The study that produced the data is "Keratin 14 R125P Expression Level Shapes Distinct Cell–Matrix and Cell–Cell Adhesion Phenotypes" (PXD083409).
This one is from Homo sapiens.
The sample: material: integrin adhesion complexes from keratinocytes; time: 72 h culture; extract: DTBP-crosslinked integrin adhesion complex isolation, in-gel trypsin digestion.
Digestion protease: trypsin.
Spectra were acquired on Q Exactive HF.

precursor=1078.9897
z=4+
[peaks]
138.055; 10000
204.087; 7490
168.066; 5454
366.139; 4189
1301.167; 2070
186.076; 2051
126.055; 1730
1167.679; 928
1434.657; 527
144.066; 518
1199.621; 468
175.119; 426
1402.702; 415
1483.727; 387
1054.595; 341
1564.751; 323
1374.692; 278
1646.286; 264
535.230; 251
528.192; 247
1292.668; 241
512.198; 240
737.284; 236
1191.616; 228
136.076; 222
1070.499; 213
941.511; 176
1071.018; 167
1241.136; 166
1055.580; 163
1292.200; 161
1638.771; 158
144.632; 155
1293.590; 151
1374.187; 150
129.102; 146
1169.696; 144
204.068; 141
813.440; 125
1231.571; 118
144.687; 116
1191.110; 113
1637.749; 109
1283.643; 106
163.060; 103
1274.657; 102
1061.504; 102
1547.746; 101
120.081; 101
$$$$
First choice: KIESINQQLLPLGNISDNMDR carrying about 1915 Da of N-glycan of unsettled composition
Chance of being right: 90%
Precursor neutral mass: 4311.930 Da
Peak assignments: HexNAc fragment 138.055, HexNAc fragment 144.066, HexNAc-2H2O 168.066, y1 175.119, HexNAc-H2O 186.076, HexNAc 204.087, HexHexNAc 366.139, HexHexNAcFuc 512.198, Hex2HexNAc 528.192, y4 535.230, y6 737.284, b7 813.440, b8 941.511, b9 1054.595, b10 1167.679, Y0(2+) 1199.621, y11 1231.571, Y1(2+) 1301.167, Y1+Fuc(2+) 1374.187, Y1+Fuc(2+) isotope 1374.692, Y2(2+) 1402.702, Y3(2+) 1483.727, Y4(2+) 1564.751